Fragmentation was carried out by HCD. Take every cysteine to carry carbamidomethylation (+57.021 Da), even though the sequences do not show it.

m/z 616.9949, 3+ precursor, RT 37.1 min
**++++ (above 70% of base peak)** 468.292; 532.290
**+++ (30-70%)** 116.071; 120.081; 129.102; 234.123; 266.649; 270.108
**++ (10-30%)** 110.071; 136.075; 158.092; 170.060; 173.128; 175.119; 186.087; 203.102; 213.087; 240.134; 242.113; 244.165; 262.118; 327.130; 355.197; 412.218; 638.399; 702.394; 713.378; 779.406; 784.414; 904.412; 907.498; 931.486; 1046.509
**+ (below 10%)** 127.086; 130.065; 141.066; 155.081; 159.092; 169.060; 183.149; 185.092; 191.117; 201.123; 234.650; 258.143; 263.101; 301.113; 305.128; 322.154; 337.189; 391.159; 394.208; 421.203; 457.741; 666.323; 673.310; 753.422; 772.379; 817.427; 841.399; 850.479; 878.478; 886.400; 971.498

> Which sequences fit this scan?
- NFEKFLVGPDGIPIM[Oxidation]R, 0.99

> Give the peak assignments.
immonium F (120.08), y1-NH3 (158.09), y1 (175.12), a2 (234.12), y4-CH4SO++ (234.65), b2 (262.12), y4++ (266.65), int GPD (270.11), y2-NH3 (305.13), y2 (322.15), int GPDG (327.13), b3 (391.16), y8++ (457.74), y4-CH4SO (468.29), y4 (532.29), y6-CH4SO (638.40), b5 (666.32), y6 (702.39), y7-CH4SO (753.42), b6 (779.41), y7 (817.43), a7 (850.48), b7 (878.48), y9-CH4SO (907.50), y9 (971.50)

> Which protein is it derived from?
Glutathione peroxidase 3 (GPX3, P22352), residues 182 to 197.

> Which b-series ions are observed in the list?
b2, b3, b5, b6 and b7.